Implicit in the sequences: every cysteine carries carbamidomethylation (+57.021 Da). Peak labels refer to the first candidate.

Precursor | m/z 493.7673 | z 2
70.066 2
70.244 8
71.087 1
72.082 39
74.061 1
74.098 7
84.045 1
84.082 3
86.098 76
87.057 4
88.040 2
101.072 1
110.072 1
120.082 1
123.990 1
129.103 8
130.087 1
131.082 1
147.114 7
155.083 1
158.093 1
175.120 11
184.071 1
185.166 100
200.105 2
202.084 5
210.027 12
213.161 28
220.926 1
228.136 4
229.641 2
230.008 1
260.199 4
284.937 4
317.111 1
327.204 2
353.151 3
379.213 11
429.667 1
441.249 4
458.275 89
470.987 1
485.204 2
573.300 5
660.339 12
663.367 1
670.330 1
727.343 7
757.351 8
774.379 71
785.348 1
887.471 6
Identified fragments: 175.120 y1 +R | 458.275 y4 +PSV | 229.641 y4^2 | 573.300 y5 +D | 660.339 y6 +S | 774.379 y7 +N | 887.471 y8 +I | 213.161 b2 +VI | 327.204 b3 +N | 158.093 y1-NH3 | 441.249 y4-NH3 | 757.351 y7-NH3 | 185.166 a2 | 184.071 int. NS-H2O | 202.084 int. NS | 228.136 int. IN | 317.111 int. NSD | 70.066 immonium P | 72.082 immonium V | 86.098 immonium L/I | 87.057 immonium N | 88.040 immonium D
Top hit: VINSDPSVR
ID confidence: firm
Other possibilities: none close
Modifications: none; Error: +0.8 ppm; Intensity explained: 83%; Bond coverage: 6 of 8; Observed mass: 985.520 Da; Residues the ladder does not order: P6-V8

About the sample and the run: Proteins were subjected to digestion with trypsin. The spectra were recorded on Q Exactive.